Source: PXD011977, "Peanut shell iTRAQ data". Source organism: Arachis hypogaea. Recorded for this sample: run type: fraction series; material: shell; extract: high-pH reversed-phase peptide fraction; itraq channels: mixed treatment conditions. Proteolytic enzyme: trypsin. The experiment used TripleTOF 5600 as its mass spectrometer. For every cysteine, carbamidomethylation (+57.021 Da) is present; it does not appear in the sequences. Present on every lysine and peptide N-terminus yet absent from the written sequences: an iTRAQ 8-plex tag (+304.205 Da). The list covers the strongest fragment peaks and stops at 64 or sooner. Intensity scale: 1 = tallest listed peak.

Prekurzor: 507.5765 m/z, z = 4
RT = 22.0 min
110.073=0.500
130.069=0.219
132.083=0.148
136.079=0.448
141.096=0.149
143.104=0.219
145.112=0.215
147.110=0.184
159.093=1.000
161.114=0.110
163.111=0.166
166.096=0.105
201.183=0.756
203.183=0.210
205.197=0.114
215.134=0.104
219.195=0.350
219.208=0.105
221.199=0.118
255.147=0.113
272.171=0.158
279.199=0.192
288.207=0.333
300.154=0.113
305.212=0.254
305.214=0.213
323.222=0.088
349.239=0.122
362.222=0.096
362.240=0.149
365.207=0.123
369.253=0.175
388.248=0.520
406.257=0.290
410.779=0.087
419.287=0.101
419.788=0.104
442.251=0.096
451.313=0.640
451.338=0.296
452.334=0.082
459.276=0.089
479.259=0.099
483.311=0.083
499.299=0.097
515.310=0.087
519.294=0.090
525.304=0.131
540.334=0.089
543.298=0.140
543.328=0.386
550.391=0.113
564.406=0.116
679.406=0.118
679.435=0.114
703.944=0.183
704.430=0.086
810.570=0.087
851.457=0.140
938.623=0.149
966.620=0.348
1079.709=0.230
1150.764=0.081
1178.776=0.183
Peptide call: KTQLVIDAVK (very weak) or KTQIVLDAVK (very weak) or KTQLVLDAVK (very weak)
Mass alone cannot separate the I and L versions.
Neutral mass: 2026.277 Da
Ions assigned under the best match: y1 451.313; y2 550.391; b1++ 369.253; b2++ 419.788; b3 966.620; b4 1079.709; b5 1178.776; b7++ 703.944; b2-H2O++ 410.779; a2 810.570; a3 938.623; tag ion 305.214